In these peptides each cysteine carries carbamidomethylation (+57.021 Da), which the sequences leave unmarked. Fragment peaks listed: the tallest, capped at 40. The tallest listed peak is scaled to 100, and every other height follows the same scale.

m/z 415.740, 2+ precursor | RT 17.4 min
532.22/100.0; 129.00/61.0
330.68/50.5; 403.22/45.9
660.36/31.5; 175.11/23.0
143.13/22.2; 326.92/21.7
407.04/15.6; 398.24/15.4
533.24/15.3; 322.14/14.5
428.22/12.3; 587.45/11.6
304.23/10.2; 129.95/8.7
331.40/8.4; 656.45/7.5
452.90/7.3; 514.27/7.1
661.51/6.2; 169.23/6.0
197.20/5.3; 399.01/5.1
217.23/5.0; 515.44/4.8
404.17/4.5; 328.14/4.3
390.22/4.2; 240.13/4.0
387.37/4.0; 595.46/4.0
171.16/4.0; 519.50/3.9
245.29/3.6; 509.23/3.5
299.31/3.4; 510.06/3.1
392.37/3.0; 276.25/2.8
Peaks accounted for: 175.11 (y1), 304.23 (y2), 403.22 (y3), 532.22 (y4), 660.36 (y5), 330.68 (y5++), 387.37 (y6++), 171.16 (b2), 299.31 (b3), 428.22 (b4), 656.45 (b6), 514.27 (y4-H2O), 509.23 (b5-H2O), 143.13 (a2), 407.04 (p-H2O++), 404.17 (y3 isotope), 533.24 (y4 isotope), 661.51 (y5 isotope)
Best match: GLKEVER
Match probability: 99%
Chemical formula: C35H63N11O12 | Calculated mass: 829.4658 Da | Explained intensity: 64% | Cleavages seen: 6 of 6 | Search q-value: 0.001 | From protein: Creatine kinase S-type, mitochondrial (Ckmt2, Q6P8J7) | Residues: 290-296 | Protein's organism: Mus musculus | Precursor neutral mass: 829.465 Da

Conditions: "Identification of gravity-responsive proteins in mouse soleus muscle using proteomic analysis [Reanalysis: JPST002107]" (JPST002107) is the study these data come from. Organism(s): Mus musculus. Sample conditions: strain: C57BL/6J; material: soleus muscle; treatment: spaceflight. Digest: trypsin. Which instrument? LTQ Orbitrap Elite. MS2 resolution: low (0.5 m/z tolerance).